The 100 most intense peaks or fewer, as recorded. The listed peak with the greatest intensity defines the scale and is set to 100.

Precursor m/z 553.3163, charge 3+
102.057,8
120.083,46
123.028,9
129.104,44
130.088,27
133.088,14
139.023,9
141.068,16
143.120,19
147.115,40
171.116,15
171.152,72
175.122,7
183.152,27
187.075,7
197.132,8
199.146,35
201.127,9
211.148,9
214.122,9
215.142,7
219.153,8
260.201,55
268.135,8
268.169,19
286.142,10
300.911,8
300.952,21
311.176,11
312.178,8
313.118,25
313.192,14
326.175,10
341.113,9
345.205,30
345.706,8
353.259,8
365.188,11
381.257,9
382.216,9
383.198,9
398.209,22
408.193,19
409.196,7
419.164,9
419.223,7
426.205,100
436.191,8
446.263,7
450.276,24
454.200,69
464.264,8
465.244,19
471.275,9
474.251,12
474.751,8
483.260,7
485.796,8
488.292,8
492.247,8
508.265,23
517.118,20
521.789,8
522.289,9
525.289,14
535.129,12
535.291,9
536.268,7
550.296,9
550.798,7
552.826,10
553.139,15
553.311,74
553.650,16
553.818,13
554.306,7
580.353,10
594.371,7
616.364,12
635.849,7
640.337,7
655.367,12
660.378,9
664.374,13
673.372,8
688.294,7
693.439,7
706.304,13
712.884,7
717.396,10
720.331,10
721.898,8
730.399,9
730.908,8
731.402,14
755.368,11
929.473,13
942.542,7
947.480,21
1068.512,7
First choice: VVNPLGIPIDGLGEIK, carrying an aluminium ion in place of three protons (+23.958 Da) at an undetermined site
Reliability: 0.90
Protein match: ATP synthase subunit alpha (atpA, A0A1D2K0N9); Protein positions: 107-122; Organism: Brochothrix thermosphacta
Peak identities: 147.115 = y1, 260.201 = y2, 446.263 = y4, 616.364 = y6, 755.368 = y7, 483.260 = y9(2+), 673.372 = y13(2+), 730.399 = y14(2+), 199.146 = b2, 313.192 = b3, 580.353 = b6, 693.439 = b7, 129.104 = y1-H2O, 130.088 = y1-NH3, 426.205 = y8-NH3(2+), 947.480 = y9-H2O, 474.251 = y9-H2O(2+), 664.374 = y13-H2O(2+), 721.898 = y14-NH3(2+), 171.152 = a2, 553.311 = prec(3+), 268.169 = internal PLG, 311.176 = internal VNP, 381.257 = internal PLGI, 382.216 = internal NPLG, 102.057 = immonium E, 474.751 = y9-H2O(2+) isotope, 553.650 = prec(3+) isotope

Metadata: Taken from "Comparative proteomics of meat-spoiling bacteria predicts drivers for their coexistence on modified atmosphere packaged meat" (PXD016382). Experimental condition: material: bacterial cells; medium: meat simulation medium; time: exponential growth phase. The peptides result from digestion with trypsin. The instrument in this experiment was Q Exactive HF-X; ions were fragmented by HCD.